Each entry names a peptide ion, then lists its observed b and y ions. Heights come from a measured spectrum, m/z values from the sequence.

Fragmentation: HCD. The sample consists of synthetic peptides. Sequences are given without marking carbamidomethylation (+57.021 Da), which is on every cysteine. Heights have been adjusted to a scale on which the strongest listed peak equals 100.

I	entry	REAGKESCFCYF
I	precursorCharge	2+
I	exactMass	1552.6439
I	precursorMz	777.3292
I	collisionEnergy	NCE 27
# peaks
1. 166.086 ... 4% "y1"
2. 286.151 ... 9% "b2"
3. 329.150 ... 36% "y2"
4. 357.188 ... 17% "b3"
5. 414.210 ... 13% "b4"
6. 459.709 ... 8% "b8(2+)"
7. 489.180 ... 30% "y3"
8. 533.243 ... 17% "b9(2+)"
9. 542.305 ... 23% "b5"
10. 613.258 ... 82% "b10(2+)"
11. 671.347 ... 34% "b6"
12. 694.790 ... 100% "b11(2+)"
13. 758.379 ... 23% "b7"
14. 883.311 ... 4% "y6"
15. 918.410 ... 20% "b8"
16. 1065.478 ... 52% "b9"
17. 1225.509 ... 14% "b10"

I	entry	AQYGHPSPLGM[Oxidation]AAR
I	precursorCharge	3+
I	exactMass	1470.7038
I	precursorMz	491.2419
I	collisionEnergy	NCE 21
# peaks
1. 175.119 ... 1% "y1"
2. 200.103 ... 25% "b2"
3. 232.618 ... 1% "y4(2+)"
4. 246.156 ... 1% "y2"
5. 261.129 ... 2% "y5(2+)"
6. 279.127 ... 1% "b5(2+)"
7. 317.193 ... 1% "y3"
8. 363.166 ... 2% "b3"
9. 366.197 ... 9% "y7(2+)"
10. 371.169 ... 4% "b7(2+)"
11. 409.713 ... 1% "y8(2+)"
12. 419.696 ... 1% "b8(2+)"
13. 420.188 ... 1% "b4"
14. 458.239 ... 8% "y9(2+)"
15. 464.229 ... 2% "y4"
16. 476.238 ... 2% "b9(2+)"
17. 504.749 ... 1% "b10(2+)"
18. 521.250 ... 8% "y5"
19. 526.769 ... 4% "y10(2+)"
20. 555.280 ... 10% "y11(2+)"
21. 557.247 ... 3% "b5"
22. 578.266 ... 1% "b11(2+)"
23. 613.785 ... 1% "b12(2+)"
24. 634.334 ... 1% "y6"
25. 636.811 ... 100% "y12(2+)"
26. 649.303 ... 1% "b13(2+)"
27. 700.841 ... 2% "y13(2+)"
28. 731.387 ... 6% "y7"
29. 741.331 ... 2% "b7"
30. 818.419 ... 1% "y8"
31. 915.472 ... 5% "y9"
32. 951.468 ... 1% "b9"
33. 1008.490 ... 1% "b10"

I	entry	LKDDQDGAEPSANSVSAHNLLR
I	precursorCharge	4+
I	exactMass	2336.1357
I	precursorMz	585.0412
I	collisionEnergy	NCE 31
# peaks
1. 175.119 ... 11% "y1"
2. 242.186 ... 3% "b2"
3. 288.203 ... 4% "y2"
4. 326.698 ... 5% "y5(2+)"
5. 357.213 ... 2% "b3"
6. 358.167 ... 3% "b6(2+)"
7. 386.677 ... 4% "b7(2+)"
8. 401.287 ... 4% "y3"
9. 405.733 ... 9% "y7(2+)"
10. 455.267 ... 4% "y8(2+)"
11. 455.913 ... 69% "y13(3+)"
12. 472.240 ... 4% "b4"
13. 486.717 ... 2% "b9(2+)"
14. 498.783 ... 10% "y9(2+)"
15. 515.330 ... 13% "y4"
16. 555.804 ... 18% "y10(2+)"
17. 591.323 ... 21% "y11(2+)"
18. 600.299 ... 5% "b5"
19. 634.839 ... 32% "y12(2+)"
20. 652.389 ... 16% "y5"
21. 683.365 ... 100% "y13(2+)"
22. 715.326 ... 7% "b6"
23. 723.426 ... 13% "y6"
24. 747.887 ... 5% "y14(2+)"
25. 772.347 ... 10% "b7"
26. 810.458 ... 46% "y7"
27. 811.916 ... 2% "y16(2+)"
28. 843.384 ... 27% "b8"
29. 909.526 ... 12% "y8"
30. 972.427 ... 19% "b9"
31. 996.559 ... 12% "y9"
32. 1110.601 ... 8% "y10"
33. 1181.639 ... 2% "y11"
34. 1268.671 ... 3% "y12"